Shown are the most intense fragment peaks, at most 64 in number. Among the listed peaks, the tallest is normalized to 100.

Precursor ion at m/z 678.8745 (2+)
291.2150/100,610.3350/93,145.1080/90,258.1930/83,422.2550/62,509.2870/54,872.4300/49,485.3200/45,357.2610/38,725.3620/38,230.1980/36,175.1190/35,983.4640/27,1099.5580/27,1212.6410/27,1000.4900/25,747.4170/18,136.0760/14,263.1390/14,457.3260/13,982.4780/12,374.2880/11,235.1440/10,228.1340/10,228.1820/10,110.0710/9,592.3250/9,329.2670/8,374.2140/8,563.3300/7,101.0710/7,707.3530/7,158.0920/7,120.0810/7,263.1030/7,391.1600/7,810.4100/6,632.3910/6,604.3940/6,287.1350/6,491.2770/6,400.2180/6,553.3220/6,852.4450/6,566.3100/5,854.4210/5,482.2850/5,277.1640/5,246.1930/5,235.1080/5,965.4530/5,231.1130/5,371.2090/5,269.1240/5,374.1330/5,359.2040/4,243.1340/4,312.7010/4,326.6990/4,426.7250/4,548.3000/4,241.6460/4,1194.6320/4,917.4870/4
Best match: [iTRAQ4plex]-LVQFDTSMK[iTRAQ4plex]
Estimated confidence: 0.99
Not ruled out: none in contention
Modified residues: an iTRAQ 4-plex tag on the N-terminus and an iTRAQ 4-plex tag on K9 | Elemental formula: C55[13C]6H101N13[15N]2O17S | Mass error: -1.3 ppm | Bonds covered: 8 of 8 | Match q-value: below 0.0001 | Species: Mus musculus | Neutral mass: 1355.734 Da
Fragment annotation:
y1 291.2150
y2 422.2550
y3 509.2870
y4 610.3350
y5 725.3620
y6 872.4300
y7 1000.4900
y8 1099.5580
b1 258.1930
b2 357.2610
b3 485.3200
b4 632.3910
b5 747.4170
y3-H2O 491.2770
y4-H2O 592.3250
y5-H2O 707.3530
y6-H2O 854.4210
y7-H2O 982.4780
y7-NH3 983.4640
b7-H2O 917.4870
a1 230.1980
a2 329.2670
a3 457.3260
a4 604.3940
internal-VQ 228.1340
internal-FD-CO 235.1080
internal-FD 263.1030
internal-QFD 391.1600
Imm-Q 101.0710
Imm-F 120.0810
intact tag 145.1080

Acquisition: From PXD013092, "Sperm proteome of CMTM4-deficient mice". The analysed material came from Mus musculus. Sample details: material: sperm; itraq mix: Cmtm4 knockout and wild type. Proteins were cut into peptides with trypsin. Data were collected on Q Exactive.